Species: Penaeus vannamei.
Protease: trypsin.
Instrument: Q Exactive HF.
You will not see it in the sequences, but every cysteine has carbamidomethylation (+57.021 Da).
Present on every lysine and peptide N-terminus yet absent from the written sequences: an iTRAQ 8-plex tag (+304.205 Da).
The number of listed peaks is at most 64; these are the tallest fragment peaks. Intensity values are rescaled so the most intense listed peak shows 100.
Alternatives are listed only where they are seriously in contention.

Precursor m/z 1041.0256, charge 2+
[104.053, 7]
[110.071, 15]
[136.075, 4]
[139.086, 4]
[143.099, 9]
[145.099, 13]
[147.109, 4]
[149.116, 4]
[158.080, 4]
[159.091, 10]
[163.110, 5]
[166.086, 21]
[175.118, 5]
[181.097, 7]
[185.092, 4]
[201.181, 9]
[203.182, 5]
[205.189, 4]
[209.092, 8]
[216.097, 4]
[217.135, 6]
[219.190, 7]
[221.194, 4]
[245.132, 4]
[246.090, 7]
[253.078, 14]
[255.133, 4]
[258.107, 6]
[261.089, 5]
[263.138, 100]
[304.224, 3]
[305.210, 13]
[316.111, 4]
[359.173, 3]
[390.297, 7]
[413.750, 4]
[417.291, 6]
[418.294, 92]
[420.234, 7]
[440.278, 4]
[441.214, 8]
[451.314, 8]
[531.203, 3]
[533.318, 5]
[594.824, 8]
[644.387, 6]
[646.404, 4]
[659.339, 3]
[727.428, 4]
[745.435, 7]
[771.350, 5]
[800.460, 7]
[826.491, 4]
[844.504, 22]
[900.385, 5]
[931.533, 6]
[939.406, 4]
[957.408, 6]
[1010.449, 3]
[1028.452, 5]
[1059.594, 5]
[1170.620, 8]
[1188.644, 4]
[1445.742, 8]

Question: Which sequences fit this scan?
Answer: LPETVSQEEGALMEPF [very high, 99%]

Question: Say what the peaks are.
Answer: 263.138 [y2], 418.294 [b1], 844.504 [b5], 166.086 [y1], 305.210 [whole tag], 1445.742 [b11], 1170.620 [b8-H2O], 104.053 [imm. M], 390.297 [a1], 745.435 [b4], 644.387 [b3], 217.135 [int LM-CO], 258.107 [int QE], 931.533 [b6], 1059.594 [b7], 261.089 [int ME], 316.111 [int EEG], 727.428 [b4-H2O], 1188.644 [b8], 826.491 [b5-H2O], 245.132 [int LM], 216.097 [int SQ]

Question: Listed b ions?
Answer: b1, b3, b4, b5, b6, b7, b8 and b11.

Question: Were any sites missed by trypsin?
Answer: The peptide contains none.

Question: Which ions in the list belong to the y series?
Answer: y1 and y2.

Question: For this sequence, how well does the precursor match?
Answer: Taking 1041.0243 as the calculated m/z, the error equals +1.2 ppm.